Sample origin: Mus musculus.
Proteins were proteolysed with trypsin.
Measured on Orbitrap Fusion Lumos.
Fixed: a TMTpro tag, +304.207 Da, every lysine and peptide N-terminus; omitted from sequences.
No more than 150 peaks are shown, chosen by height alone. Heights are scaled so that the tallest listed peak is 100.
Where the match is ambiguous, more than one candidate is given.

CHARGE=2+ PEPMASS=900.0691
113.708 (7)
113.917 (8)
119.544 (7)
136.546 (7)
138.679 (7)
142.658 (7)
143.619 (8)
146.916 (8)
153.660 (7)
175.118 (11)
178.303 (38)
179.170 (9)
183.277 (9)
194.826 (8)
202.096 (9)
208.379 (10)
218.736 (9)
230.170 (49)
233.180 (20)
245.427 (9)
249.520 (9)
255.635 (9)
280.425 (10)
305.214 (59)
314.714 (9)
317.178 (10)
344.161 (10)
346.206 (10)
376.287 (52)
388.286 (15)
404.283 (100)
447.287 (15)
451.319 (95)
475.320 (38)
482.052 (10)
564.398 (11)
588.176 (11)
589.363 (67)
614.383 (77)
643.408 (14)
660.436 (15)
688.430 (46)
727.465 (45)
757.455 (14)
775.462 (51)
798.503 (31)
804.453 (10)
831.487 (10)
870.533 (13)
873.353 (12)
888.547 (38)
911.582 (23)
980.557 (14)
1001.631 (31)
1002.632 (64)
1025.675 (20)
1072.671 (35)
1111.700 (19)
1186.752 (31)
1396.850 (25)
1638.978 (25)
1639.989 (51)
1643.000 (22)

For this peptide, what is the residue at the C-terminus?
That is lysine (K).

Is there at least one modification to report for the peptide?
No.

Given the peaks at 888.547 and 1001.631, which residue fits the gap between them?
Spacing 113.084 -> leucine or isoleucine (L/I), residue mass 113.084.

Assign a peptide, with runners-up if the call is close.
VANVSLLALYK (99%)

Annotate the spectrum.
404.283 (b1) | 451.319 (y1) | 614.383 (y2) | 589.363 (b3) | 305.214 (tag ion) | 376.287 (a1) | 775.462 (b5) | 688.430 (b4) | 727.465 (y3) | 888.547 (b6) | 475.320 (b2) | 1072.671 (b8) | 798.503 (y4) | 1001.631 (b7) | 911.582 (y5) | 1111.700 (y7) | 660.436 (a4) | 757.455 (b5-H2O) | 870.533 (b6-H2O)

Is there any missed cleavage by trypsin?
None present.

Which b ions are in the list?
b1, b2, b3, b4, b5, b6, b7 and b8.

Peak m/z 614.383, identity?
m/z 614.383 = y2; the last 2 residues (YK), charge 1+.

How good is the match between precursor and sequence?
The calculated value is m/z 900.0680, and the resulting error is +1.3 ppm.